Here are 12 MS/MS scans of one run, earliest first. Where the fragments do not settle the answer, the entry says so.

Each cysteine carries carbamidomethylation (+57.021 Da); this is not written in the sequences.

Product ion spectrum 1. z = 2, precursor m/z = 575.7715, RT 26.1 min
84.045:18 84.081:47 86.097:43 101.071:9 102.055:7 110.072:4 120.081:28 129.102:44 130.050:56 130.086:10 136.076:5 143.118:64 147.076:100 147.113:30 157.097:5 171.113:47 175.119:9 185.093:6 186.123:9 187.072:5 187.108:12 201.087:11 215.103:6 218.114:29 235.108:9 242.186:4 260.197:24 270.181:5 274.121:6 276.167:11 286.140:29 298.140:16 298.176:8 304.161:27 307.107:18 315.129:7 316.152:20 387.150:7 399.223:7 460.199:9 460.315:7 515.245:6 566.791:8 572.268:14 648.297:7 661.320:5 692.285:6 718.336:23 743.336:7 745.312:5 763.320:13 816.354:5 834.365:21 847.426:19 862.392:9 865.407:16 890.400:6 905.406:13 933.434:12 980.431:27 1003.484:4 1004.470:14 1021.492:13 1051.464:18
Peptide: no confident match

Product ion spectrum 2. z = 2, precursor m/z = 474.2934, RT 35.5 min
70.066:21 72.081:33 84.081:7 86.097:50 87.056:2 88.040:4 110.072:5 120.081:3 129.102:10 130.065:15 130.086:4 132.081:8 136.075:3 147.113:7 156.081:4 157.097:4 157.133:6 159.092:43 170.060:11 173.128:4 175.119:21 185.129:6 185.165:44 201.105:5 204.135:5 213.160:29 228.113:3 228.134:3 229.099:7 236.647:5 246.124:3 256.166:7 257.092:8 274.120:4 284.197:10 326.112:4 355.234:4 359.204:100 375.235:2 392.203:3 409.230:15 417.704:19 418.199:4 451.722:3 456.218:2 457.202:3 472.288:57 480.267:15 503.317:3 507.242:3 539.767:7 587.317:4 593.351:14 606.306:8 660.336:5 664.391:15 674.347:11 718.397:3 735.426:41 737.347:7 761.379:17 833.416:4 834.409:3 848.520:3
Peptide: no peptide assigned

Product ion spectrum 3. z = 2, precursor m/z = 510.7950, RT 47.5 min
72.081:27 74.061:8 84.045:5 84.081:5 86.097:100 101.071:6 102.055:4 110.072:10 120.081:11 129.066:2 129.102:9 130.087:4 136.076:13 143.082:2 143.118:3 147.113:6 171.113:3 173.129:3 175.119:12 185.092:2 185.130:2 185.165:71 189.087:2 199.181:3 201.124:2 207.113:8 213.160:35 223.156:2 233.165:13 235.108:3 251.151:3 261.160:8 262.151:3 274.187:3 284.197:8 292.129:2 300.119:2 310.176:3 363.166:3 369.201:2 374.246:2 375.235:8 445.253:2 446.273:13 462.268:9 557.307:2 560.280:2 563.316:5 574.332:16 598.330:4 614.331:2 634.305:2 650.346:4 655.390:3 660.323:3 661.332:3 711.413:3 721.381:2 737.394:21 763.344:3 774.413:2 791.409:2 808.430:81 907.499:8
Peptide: IVAAYAGVTR [less likely]; alternatively IVAYAAGVTR [less likely]
Two adjacent residues could be the other way round.
Fragment assignments (top candidate): 86.097 imm L/I; 808.430 y8; 185.165 a2; 213.160 b2; 72.081 imm V; 737.394 y7; 136.076 imm Y; 175.119 y1; 74.061 imm T; 907.499 y9; 284.197 b3; 375.235 y3; 207.113 internal-AY-28; 101.071 internal-AG-28; 235.108 internal-AY; 143.118 internal-VA-28; 171.113 internal-VA; 173.129 internal-VT-28; 363.166 internal-AYAG; 369.201 y7^2; 143.082 internal-AA; 292.129 internal-YAG; 445.253 y9-18^2; 129.066 internal-AG; 201.124 internal-VT; 791.409 y8-17

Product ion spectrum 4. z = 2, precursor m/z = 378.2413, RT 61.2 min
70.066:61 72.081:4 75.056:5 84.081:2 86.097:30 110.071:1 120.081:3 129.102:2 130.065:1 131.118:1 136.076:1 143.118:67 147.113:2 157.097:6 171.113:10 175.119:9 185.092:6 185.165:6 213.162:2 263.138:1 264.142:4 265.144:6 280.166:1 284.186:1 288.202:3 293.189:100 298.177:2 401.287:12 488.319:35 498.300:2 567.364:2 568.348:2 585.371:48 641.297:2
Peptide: GIPSLLR [highly likely]
Fragment assignments: 293.189 y5^2; 143.118 a2; 70.066 imm P; 585.371 y5; 488.319 y4; 86.097 imm L/I; 401.287 y3; 171.113 b2; 175.119 y1; 185.092 internal-PS; 157.097 internal-PS-28; 288.202 y2; 298.177 internal-IPS; 567.364 y5-18; 568.348 y5-17; 280.166 internal-IPS-18; 284.186 y5-18^2

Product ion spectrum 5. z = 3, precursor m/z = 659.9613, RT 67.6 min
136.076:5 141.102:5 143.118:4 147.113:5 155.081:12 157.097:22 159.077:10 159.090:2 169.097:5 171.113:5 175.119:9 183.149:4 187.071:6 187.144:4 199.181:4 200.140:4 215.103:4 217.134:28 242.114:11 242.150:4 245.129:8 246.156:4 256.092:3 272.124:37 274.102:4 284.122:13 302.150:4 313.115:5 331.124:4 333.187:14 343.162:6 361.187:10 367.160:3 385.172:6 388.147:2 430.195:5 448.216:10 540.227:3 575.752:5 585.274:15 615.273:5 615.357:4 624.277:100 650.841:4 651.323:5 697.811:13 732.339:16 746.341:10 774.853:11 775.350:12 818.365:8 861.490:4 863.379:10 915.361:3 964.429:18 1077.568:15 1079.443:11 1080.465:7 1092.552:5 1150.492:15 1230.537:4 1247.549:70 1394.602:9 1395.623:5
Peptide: no reliable match

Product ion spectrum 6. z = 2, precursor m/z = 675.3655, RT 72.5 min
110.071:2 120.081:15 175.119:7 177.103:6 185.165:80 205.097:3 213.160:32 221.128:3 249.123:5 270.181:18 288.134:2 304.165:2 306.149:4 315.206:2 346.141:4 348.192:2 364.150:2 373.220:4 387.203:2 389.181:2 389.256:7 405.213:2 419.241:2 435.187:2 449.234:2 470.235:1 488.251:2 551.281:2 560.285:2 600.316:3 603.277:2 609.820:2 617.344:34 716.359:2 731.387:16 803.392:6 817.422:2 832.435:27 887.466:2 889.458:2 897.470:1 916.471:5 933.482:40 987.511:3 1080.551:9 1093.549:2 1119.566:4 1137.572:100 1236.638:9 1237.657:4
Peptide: unidentified

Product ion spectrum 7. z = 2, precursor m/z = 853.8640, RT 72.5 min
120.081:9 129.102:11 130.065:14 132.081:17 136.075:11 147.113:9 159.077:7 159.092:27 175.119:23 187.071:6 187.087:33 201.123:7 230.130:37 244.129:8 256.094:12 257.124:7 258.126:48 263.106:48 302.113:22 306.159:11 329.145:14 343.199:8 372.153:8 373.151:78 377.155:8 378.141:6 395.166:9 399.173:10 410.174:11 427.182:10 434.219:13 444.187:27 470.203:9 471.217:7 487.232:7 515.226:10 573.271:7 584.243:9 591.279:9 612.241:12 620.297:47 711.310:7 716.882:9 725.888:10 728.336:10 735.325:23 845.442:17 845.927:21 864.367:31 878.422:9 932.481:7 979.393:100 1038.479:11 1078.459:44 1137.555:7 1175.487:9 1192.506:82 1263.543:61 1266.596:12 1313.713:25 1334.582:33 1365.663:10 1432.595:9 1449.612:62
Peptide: no peptide assigned

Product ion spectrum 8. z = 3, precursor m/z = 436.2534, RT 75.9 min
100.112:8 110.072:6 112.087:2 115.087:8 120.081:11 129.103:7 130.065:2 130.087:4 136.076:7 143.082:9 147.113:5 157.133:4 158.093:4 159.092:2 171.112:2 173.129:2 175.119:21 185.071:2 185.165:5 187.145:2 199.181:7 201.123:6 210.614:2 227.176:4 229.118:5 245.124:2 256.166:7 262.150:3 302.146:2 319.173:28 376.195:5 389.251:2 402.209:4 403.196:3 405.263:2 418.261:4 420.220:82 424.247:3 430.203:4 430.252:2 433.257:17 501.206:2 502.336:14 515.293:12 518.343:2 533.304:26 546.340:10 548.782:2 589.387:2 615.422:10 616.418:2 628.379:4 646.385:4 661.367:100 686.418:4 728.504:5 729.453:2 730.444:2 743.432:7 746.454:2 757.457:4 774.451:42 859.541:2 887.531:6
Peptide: no confident match
Seems to contain ions of: AALLLTLR (2+), giving 143.082 b2; 175.119 y1; 256.166 b3; 389.251 y3; 502.336 y4; 615.422 y5; 728.504 y6

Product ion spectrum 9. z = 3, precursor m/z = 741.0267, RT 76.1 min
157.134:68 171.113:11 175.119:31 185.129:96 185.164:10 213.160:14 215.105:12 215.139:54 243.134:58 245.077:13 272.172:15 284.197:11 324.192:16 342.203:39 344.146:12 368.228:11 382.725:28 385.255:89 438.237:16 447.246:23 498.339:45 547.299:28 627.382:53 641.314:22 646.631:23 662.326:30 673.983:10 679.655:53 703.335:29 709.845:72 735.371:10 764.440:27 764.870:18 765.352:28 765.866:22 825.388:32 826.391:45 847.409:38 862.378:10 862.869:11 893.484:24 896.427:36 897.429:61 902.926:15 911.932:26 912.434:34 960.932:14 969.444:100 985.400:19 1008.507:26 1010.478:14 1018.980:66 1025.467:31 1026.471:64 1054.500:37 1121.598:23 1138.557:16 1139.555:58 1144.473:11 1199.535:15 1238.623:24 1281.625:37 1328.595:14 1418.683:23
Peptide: no peptide assigned

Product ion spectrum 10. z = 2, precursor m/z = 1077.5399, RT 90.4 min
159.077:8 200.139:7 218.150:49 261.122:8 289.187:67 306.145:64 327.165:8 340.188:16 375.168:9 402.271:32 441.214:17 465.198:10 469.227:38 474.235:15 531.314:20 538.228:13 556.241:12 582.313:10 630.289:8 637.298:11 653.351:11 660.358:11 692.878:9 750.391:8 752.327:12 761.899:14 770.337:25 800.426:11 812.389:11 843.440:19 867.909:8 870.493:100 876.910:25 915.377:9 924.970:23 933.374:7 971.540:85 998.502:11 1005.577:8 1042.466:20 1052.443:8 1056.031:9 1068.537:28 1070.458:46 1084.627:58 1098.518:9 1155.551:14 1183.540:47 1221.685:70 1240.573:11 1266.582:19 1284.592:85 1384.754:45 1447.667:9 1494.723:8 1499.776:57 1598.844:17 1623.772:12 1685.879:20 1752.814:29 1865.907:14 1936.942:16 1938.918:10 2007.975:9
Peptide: none found

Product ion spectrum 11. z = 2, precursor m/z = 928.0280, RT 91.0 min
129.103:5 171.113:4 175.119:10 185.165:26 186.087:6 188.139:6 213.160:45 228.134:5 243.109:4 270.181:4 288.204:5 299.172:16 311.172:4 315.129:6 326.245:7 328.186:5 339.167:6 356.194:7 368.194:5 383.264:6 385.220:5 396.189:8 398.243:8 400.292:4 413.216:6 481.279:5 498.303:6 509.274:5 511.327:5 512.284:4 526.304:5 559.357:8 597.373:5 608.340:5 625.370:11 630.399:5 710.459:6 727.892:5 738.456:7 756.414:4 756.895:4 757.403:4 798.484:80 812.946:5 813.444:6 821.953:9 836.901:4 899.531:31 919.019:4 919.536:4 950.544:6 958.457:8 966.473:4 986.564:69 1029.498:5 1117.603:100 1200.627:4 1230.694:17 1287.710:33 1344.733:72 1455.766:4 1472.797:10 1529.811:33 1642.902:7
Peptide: unknown

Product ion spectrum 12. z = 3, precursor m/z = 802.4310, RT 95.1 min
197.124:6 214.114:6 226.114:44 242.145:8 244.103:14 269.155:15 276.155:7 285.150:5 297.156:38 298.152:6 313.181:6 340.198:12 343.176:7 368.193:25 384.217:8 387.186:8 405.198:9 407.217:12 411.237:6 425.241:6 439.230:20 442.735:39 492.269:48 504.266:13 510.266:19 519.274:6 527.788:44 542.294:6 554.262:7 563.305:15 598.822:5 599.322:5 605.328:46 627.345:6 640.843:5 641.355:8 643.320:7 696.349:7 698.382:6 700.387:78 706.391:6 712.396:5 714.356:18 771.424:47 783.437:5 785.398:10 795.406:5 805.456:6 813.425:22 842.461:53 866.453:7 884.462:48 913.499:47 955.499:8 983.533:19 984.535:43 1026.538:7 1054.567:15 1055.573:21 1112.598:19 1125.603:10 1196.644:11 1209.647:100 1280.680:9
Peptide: not identified

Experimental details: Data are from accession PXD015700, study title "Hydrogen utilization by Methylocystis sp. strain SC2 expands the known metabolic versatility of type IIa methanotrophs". Species sampled: Methylocystis hydrogenophila. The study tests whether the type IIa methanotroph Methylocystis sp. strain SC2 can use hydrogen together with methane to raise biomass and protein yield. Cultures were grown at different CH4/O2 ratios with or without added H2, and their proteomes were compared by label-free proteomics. Recorded for this sample: strain: SC2; material: cells. Protein cleavage by trypsin. Spectra from Q Exactive.